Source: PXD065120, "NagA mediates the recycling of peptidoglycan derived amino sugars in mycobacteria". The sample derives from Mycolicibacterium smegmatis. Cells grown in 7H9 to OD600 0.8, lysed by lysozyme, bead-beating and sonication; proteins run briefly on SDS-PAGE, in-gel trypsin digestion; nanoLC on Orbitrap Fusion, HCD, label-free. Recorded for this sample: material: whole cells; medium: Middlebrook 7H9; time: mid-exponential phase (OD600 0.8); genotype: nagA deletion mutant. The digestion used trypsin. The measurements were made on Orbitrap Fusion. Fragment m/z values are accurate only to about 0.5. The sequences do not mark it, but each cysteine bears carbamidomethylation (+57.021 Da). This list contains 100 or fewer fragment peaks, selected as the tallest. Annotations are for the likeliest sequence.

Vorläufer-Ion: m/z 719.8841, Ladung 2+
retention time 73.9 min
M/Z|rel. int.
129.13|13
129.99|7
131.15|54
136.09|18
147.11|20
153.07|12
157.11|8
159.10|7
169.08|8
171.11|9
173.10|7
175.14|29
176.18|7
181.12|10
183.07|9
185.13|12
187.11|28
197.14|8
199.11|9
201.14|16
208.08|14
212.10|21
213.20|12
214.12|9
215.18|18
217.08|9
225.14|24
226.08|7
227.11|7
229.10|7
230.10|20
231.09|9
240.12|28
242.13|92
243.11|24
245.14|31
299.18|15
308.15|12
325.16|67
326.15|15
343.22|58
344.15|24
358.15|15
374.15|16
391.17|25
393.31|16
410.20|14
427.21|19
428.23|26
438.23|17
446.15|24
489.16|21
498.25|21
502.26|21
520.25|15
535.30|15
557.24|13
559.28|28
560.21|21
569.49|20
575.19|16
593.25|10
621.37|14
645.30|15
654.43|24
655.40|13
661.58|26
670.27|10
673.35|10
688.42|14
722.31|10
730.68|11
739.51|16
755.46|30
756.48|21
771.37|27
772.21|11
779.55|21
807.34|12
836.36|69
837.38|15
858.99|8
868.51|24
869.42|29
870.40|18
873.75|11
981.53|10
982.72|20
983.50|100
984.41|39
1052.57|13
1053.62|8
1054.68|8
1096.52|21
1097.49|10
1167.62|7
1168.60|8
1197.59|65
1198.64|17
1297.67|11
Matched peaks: 147.11 y1; 391.17 y3; 520.25 y4; 621.37 y5; 722.31 y6; 836.36 y8; 983.50 y9; 1096.52 y10; 1197.59 y11; 242.13 b2; 343.22 b3; 129.13 y1-H2O; 374.15 y3-NH3; 502.26 y4-H2O; 225.14 b2-NH3; 325.16 b3-H2O; 438.23 b4-H2O; 428.23 a4; 837.38 y8 13C; 984.41 y9 13C; 1097.49 y10 13C; 1198.64 y11 13C
Putative IDs: {"IQTIFGGTTEIMK": "99%"}
PTMs: none | Precursor error: -0.1 ppm | Explained intensity: 38% | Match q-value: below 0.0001 | Species: Mycolicibacterium smegmatis | Neutral mass: 1437.754 Da